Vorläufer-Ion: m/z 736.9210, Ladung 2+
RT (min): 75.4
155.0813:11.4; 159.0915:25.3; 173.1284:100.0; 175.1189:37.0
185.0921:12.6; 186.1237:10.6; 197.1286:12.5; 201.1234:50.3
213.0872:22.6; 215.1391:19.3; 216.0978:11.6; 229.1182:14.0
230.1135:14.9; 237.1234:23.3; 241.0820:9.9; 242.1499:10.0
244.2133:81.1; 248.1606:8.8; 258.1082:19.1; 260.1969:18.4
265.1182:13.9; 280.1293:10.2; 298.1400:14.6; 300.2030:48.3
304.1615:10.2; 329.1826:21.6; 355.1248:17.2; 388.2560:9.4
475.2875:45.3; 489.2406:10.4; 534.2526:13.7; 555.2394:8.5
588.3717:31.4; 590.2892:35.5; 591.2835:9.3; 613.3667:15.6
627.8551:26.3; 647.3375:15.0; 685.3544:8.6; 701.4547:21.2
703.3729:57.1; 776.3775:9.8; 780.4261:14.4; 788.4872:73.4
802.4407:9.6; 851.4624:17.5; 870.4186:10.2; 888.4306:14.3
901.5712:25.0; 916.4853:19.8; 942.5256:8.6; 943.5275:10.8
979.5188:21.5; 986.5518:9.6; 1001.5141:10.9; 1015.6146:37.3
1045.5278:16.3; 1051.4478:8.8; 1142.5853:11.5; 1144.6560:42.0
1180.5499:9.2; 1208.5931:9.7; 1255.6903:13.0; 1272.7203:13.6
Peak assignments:
a2 173.1284
b2 201.1234
y2 260.1969
b3 329.1826
y3 388.2560
y4 475.2875
b5-NH3 555.2394
y5 588.3717
y11-H2O^2+ 627.8551
b6 685.3544
y6 701.4547
y7 788.4872
y8 901.5712
y9 1015.6146
y10 1144.6560
y11-NH3 1255.6903
y11 1272.7203
Peptide call: SLQENLSLLSQLK, 99%
Mods: none; Formula: C64H113N17O22; Precursor error: +1.9 ppm; Matched intensity: 40%; Bond coverage: 10 of 12; Order not shown by the fragments: S1-L2, L12-K13
Probably mixed in: KGISNILSELTNC[+57.0215]EITEER, charge 3, m/z 736.04; its peaks: y1 175.1189, b2 186.1237, y2 304.1615, y4 534.2526, b6 613.3667, y5 647.3375, y6 776.3775, b9 942.5256

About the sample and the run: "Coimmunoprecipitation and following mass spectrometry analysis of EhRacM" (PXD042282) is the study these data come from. Sample organism: Entamoeba histolytica HM-1:IMSS. Conditions of this sample: strain: HM-1:IMSS; material: trophozoites; genotype: empty vector (pEhEx-HA mock); treatment: DSP crosslinking; medium: BIS medium; extract: anti-HA co-immunoprecipitation eluate. Cleaved with trypsin. Data acquired on Orbitrap Fusion Lumos.